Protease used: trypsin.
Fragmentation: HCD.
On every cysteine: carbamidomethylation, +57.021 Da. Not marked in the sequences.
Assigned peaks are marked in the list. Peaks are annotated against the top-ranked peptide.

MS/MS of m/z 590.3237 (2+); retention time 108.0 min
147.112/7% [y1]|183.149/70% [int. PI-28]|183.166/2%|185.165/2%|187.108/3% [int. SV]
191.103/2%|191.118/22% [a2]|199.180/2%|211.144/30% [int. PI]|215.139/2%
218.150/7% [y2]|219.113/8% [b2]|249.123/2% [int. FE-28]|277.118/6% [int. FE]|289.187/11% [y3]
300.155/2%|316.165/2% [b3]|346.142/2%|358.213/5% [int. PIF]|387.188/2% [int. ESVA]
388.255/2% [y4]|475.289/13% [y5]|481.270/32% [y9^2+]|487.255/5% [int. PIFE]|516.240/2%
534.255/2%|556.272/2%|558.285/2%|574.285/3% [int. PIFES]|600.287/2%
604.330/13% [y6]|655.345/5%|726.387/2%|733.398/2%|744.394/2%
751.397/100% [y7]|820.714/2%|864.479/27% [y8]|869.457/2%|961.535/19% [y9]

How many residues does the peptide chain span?
11 amino acid residues.

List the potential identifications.
FAPIFESVAAK
Confidence: very high